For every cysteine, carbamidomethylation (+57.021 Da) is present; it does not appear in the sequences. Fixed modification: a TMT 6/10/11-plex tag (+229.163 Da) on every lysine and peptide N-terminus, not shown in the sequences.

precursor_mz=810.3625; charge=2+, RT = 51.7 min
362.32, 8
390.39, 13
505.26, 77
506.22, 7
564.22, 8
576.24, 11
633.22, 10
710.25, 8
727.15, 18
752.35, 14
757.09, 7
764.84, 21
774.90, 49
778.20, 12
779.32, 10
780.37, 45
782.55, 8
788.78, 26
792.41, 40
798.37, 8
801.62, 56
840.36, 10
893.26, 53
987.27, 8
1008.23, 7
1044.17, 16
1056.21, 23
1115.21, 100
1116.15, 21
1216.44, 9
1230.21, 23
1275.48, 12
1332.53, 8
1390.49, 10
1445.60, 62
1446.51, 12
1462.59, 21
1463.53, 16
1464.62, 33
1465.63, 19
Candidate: CDAGFIYCNDR - confident
Molecular formula: C65[13C]4H103N18[15N]O22S2
Calculated monoisotopic mass: 1618.7071 Da
Mass error: +2.1 ppm
Matched intensity: 64%
From protein: Leucine-rich repeat transmembrane protein FLRT3 (FLRT3, Q9NZU0)
Protein positions: 37-47
Neutral mass: 1618.710 Da
Peak identities:
362.32, 8 a1
390.39, 13 n/a
505.26, 77 b2
506.22, 7 b2 M+1
564.22, 8 y4
576.24, 11 b3
633.22, 10 b4
710.25, 8 y5-17
727.15, 18 y5
752.35, 14 n/a
757.09, 7 n/a
764.84, 21 n/a
774.90, 49 n/a
778.20, 12 n/a
779.32, 10 n/a
780.37, 45 b5
782.55, 8 n/a
788.78, 26 n/a
792.41, 40 n/a
798.37, 8 n/a
801.62, 56 parent-18^2+
840.36, 10 y6
893.26, 53 b6
987.27, 8 y7
1008.23, 7 n/a
1044.17, 16 y8
1056.21, 23 b7
1115.21, 100 y9
1116.15, 21 y9 M+1
1216.44, 9 b8
1230.21, 23 y10
1275.48, 12 n/a
1332.53, 8 n/a
1390.49, 10 n/a
1445.60, 62 b10
1446.51, 12 b10 M+1
1462.59, 21 n/a
1463.53, 16 n/a
1464.62, 33 n/a
1465.63, 19 n/a

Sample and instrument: Species: Homo sapiens. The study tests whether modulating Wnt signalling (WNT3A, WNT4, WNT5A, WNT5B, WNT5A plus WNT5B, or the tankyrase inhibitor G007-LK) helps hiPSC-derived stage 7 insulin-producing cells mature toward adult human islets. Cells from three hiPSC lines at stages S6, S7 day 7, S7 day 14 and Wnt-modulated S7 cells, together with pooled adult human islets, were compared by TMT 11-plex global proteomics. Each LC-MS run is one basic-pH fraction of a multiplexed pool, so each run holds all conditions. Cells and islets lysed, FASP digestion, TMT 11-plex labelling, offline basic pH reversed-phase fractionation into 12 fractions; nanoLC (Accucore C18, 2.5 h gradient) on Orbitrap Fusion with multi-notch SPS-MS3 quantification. Digestion enzyme: trypsin. Acquisition: CID on Orbitrap Fusion. The fragment scans are low resolution (about ±0.5 m/z).